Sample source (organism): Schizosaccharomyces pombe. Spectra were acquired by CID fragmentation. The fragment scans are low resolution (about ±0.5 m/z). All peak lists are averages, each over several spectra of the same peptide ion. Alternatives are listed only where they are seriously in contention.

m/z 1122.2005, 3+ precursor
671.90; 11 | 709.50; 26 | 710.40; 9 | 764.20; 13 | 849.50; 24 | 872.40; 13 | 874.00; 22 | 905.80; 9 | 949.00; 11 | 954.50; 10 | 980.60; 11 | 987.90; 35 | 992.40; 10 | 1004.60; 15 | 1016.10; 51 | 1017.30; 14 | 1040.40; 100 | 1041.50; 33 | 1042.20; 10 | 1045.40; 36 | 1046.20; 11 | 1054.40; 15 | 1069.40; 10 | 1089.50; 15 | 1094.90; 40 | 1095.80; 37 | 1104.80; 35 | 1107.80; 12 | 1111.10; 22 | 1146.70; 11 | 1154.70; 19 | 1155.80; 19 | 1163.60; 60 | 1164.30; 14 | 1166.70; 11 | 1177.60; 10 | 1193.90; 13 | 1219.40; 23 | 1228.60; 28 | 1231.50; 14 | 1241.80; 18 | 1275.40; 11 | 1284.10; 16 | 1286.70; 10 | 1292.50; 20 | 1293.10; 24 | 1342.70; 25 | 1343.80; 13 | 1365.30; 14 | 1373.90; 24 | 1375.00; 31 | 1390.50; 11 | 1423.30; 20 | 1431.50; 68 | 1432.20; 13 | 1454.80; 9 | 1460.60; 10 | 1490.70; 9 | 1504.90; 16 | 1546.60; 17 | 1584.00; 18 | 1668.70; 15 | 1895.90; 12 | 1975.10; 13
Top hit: GFDALNYEEHVDYDIIQSTNPAYHNAIVR [almost certain, 99%]
PTMs: none
Explained intensity: 50%
Source protein: RNA cytidine acetyltransferase (nat10, P87115)
Position in protein: 327-355
Taxon: Schizosaccharomyces pombe
Ions assigned: 671.90: y_12++ | 709.50: y_6 | 710.40: y_6 isotope | 872.40: y_7 | 987.90: y_17++ | 992.40: y_25+++ | 1016.10: y_26+++ | 1040.40: y_9 | 1041.50: y_9 isotope | 1045.40: y_18++ | 1054.40: y_27+++ | 1094.90: y_19++ | 1154.70: y_10 | 1219.40: y_21-H2O++ | 1228.60: y_21++ | 1293.10: y_22++ | 1342.70: y_12 | 1343.80: y_12 isotope | 1390.50: b_12 | 1431.50: y_24++ | 1546.60: b_27++ | 1584.00: y_14 | 1668.70: b_14 | 1975.10: y_17